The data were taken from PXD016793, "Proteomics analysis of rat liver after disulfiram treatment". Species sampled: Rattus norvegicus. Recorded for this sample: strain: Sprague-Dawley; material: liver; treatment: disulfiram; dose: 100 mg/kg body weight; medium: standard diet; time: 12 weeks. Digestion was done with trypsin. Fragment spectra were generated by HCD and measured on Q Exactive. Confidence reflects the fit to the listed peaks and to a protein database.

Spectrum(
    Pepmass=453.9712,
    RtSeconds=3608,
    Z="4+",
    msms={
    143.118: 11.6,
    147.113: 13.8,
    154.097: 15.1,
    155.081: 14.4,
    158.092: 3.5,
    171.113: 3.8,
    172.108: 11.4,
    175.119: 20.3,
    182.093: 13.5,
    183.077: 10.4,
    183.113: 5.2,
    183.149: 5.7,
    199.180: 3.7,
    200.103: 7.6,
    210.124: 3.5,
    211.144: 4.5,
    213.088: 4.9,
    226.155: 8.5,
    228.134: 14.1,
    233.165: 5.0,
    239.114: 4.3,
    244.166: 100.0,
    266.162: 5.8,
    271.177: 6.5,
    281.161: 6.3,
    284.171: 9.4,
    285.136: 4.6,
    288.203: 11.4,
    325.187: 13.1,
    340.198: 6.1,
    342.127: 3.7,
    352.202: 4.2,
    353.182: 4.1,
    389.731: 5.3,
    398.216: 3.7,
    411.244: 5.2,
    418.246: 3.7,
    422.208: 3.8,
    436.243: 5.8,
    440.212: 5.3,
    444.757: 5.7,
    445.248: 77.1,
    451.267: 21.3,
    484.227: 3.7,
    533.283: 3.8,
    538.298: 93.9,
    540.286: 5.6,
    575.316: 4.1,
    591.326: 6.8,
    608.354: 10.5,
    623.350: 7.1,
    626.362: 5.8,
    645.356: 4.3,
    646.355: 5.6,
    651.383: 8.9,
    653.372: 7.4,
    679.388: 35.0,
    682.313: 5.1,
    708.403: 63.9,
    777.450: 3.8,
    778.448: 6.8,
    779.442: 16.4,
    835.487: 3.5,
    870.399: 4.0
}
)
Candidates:
  TIHM(ox)TFVPDEEVGGHK | strong
Precursor error: +2.5 ppm
Matched intensity: 6%
Bonds covered: 6 of 15
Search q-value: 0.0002
Explained peaks: 147.11 [y1], 266.16 [y2-H2O], 284.17 [y2], 352.20 [b3], 398.22 [y4], 484.23 [y9^2], 870.40 [y8]
Likely interfering peptide: QAGLSYIR, 2+, precursor 454.25. Ions: 175.12 [y1], 200.10 [b2], 288.20 [y2], 451.27 [y3], 538.30 [y4], 651.38 [y5], 708.40 [y6], 779.44 [y7]